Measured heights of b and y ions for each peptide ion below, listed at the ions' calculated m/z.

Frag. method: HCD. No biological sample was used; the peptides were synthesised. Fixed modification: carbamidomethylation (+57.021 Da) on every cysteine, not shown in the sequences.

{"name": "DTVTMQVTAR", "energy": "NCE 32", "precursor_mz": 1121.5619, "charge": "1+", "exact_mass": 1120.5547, "peaks": [[175.119, 390, "y1"], [246.156, 80, "y2"], [316.150, 90, "b3"], [347.204, 70, "y3"], [417.198, 300, "b4"], [446.272, 60, "y4"], [548.238, 120, "b5"], [676.297, 110, "b6"], [775.365, 130, "b7"], [876.413, 50, "b8"], [1006.535, 999, "y9"]]}

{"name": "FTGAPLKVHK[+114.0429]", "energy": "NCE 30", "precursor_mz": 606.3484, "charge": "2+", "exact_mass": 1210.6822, "peaks": [[249.123, 180, "b2"], [261.156, 160, "y1"], [306.145, 230, "b3"], [377.182, 110, "b4"], [398.215, 250, "y2"], [418.261, 420, "y6 2+"], [453.780, 70, "y7 2+"], [482.290, 140, "y8 2+"], [497.283, 130, "y3"], [532.814, 200, "y9 2+"], [625.378, 70, "y4"], [738.462, 60, "y5"], [814.482, 60, "b8"], [835.515, 999, "y6"], [906.552, 60, "y7"], [951.541, 50, "b9"], [963.573, 420, "y8"], [1064.621, 60, "y9"]]}

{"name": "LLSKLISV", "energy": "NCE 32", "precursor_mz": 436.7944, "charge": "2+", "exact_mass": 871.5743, "peaks": [[118.086, 300, "y1"], [205.118, 589, "y2"], [227.175, 430, "b2"], [314.207, 90, "b3"], [318.202, 40, "y3"], [431.286, 50, "y4"], [442.302, 999, "b4"], [555.386, 420, "b5"], [559.381, 90, "y5"], [646.413, 809, "y6"], [668.471, 100, "b6"], [755.503, 50, "b7"], [759.497, 190, "y7"]]}